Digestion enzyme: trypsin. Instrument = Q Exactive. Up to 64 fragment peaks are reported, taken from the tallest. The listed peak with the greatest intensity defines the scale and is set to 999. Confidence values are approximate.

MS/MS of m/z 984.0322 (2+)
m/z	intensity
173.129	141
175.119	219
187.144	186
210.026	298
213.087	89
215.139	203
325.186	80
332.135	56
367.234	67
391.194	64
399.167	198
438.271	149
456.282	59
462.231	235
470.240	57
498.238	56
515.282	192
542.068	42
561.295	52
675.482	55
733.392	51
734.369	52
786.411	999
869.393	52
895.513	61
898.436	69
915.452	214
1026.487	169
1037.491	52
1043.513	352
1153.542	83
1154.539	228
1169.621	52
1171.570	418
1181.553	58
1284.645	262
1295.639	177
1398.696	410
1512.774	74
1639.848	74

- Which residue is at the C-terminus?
  Arginine, written R.

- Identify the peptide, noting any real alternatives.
  TLLGALNLQQEPQVATDR
Conf.: 99%

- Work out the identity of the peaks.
  175.12 y1 | 187.14 a2 | 215.14 b2 | 325.19 int PQV | 367.23 b4-H2O | 391.19 y3 | 438.27 b5-H2O | 456.28 b5 | 462.23 y4 | 561.30 y5 | 786.41 y7 | 915.45 y8 | 1026.49 y9-NH3 | 1043.51 y9 | 1154.54 y10-NH3 | 1171.57 y10 | 1284.65 y11 | 1398.70 y12 | 1639.85 y15

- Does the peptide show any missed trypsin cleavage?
  No, none.

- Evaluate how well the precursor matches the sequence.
  The computed m/z is 984.0315; the error is therefore +0.8 ppm.

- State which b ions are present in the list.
  b2 and b5.